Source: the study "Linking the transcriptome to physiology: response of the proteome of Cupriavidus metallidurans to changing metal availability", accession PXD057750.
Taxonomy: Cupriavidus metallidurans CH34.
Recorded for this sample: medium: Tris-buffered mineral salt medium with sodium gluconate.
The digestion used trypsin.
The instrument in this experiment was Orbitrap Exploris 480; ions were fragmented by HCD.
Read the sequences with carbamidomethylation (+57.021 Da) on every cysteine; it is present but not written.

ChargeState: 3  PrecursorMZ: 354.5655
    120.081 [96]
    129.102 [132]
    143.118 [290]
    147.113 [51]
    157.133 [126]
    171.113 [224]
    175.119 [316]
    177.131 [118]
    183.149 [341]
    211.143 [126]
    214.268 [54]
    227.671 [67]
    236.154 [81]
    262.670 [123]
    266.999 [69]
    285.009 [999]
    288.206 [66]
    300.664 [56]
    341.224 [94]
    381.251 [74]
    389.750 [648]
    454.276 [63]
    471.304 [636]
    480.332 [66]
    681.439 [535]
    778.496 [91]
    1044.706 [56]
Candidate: VALPPIPAKR
Estimated probability: 0.99
PTMs: none; Formula: C50H88N14O11; Calculated mass: 1060.6757 Da; Precursor mass error: -1.0 ppm; Share of listed intensity explained: 63%; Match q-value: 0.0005; Taxon: Cupriavidus metallidurans; Order not fixed by the main ion series: V1-A2, P5-I6, P7-K9
Marked peaks:
143.118	a2
171.113	b2
175.119	y1
183.149	int LP-28
211.143	int LP
236.154	y4^2
341.224	y6^2
381.251	b4
389.750	y7^2
454.276	y4-17
471.304	y4
681.439	y6
778.496	y7